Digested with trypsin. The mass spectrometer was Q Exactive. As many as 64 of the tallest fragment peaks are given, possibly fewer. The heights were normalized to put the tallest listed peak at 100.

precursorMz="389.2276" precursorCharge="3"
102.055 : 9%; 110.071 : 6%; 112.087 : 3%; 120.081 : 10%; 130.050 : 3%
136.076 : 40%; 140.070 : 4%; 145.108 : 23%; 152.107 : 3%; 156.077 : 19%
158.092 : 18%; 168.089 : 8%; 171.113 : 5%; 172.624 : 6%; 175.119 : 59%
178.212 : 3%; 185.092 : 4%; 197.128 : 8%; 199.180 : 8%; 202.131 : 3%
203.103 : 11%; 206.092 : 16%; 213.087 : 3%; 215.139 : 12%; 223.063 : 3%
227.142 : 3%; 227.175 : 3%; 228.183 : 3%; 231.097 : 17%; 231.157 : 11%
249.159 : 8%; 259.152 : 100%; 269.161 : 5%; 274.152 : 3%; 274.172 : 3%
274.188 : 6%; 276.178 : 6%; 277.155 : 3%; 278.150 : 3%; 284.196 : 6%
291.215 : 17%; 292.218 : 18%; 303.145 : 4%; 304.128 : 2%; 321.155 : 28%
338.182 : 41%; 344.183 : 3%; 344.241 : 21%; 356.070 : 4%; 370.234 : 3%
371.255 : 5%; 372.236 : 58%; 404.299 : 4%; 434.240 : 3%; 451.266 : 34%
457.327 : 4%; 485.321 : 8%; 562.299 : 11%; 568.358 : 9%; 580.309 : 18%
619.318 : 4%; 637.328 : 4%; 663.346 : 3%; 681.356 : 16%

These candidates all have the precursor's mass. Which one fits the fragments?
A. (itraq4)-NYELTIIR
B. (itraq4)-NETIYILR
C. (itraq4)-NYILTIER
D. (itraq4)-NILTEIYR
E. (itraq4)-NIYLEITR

D, (itraq4)-NILTEIYR. Matches (b and y ions) = 2 for A, 2 for B, 2 for C, 8 for D and 3 for E.

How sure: 0.99
Marked peaks: 259.152 -> b1; 175.119 -> y1; 372.236 -> b2; 338.182 -> y2; 136.076 -> immonium Y; 451.266 -> y3; 321.155 -> y2-17; 145.108 -> tag ion; 344.241 -> a2; 580.309 -> y4; 158.092 -> y1-17; 231.097 -> internal TE; 681.356 -> y5; 215.139 -> internal LT; 562.299 -> y4-18; 231.157 -> a1; 203.103 -> internal TE-28; 568.358 -> b4-18; 102.055 -> immonium E; 199.180 -> internal IL-28; 249.159 -> internal IY-28; 485.321 -> b3; 197.128 -> internal LT-18; 457.327 -> a3; 277.155 -> internal IY; 213.087 -> internal TE-18; 112.087 -> immonium R-17; 434.240 -> y3-17; 227.175 -> internal IL; 663.346 -> y5-18; 344.183 -> internal LTE